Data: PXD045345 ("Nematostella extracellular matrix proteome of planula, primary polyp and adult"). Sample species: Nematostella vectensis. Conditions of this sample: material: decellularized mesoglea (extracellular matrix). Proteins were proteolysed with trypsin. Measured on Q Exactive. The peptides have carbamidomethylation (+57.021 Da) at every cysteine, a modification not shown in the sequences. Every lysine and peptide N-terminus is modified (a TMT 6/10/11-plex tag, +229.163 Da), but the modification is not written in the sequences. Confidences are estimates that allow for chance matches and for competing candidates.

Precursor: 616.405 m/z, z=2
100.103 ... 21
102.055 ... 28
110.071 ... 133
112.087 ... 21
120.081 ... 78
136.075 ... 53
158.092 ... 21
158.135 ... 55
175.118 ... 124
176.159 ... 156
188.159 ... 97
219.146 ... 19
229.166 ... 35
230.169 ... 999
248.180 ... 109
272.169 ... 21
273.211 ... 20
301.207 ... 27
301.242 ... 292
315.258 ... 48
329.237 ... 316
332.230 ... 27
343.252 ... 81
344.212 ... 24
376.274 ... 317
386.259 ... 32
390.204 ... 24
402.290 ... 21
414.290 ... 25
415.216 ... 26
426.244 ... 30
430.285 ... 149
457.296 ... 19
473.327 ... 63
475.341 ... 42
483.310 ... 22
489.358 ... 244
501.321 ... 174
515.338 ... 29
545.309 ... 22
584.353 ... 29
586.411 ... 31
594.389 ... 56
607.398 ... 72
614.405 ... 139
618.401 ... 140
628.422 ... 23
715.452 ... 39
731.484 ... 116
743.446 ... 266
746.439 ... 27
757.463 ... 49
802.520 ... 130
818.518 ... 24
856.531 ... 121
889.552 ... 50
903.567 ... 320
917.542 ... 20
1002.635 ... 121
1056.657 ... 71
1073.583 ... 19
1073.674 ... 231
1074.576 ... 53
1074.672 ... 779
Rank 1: VTALELK
Assignment confidence: 0.99
Modifications: only the fixed ones; Molecular formula: C51[13C]8H104N10[15N]2O15; Monoisotopic mass: 1230.7953 Da; Share of listed intensity explained: 58%; Backbone bonds with an ion: 6 of 6; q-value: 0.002; Species: Nematostella vectensis; Order not shown by the fragments: none
Peak labels: y1 = 376.274, y2 = 489.358, y3 = 618.401, y4 = 731.484, y5 = 802.520, y6 = 903.567, b1 = 329.237, b2 = 430.285, b3 = 501.321, b4 = 614.405, b5 = 743.446, b6 = 856.531, b3-H2O = 483.310, a1 = 301.242, a2 = 402.290, a3 = 473.327, a4 = 586.411, a5 = 715.452, prec-H2O++ = 607.398, internal-TALE = 415.216, imm(E) = 102.055, whole tag = 230.169